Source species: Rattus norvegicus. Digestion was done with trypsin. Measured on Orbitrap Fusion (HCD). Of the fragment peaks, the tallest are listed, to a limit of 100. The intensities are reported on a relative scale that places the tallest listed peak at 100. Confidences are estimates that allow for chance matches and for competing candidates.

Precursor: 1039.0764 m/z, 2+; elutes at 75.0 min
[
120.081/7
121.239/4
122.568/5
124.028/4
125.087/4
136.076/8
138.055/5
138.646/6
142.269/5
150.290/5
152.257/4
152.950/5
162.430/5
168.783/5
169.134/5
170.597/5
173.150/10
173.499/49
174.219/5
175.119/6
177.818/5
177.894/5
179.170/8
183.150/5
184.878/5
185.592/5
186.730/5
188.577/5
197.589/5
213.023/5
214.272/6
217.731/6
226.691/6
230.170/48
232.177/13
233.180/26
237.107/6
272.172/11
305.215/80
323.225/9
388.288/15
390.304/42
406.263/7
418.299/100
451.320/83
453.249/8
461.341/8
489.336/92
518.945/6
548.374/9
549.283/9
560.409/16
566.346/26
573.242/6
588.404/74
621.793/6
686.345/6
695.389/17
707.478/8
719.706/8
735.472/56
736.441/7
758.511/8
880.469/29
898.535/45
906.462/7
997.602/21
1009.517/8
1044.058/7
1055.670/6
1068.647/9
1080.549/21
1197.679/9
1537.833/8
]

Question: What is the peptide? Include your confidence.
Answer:
- (tmtpro)-IAVFYVAEGQEDK(tmtpro) - high, 99%

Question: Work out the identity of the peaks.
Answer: 418.30 b1; 489.34 b2; 451.32 y1; 305.22 tag ion; 588.40 b3; 735.47 b4; 898.54 b5; 390.30 a1; 880.47 y5; 566.35 y2; 997.60 b6; 1080.55 y7; 695.39 y3; 560.41 a3; 1197.68 b8; 1068.65 b7; 136.08 immonium Y; 461.34 a2; 707.48 a4; 1009.52 y6; 120.08 immonium F

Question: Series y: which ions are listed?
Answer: y1, y2, y3, y5, y6 and y7.

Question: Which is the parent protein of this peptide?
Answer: Ral GTPase-activating protein subunit alpha-1 (Ralgapa1, O55007), residues 1809 to 1821.

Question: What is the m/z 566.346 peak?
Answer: The ion at m/z 566.346 is y2, corresponding to the last 2 residues (DK), charge 1+.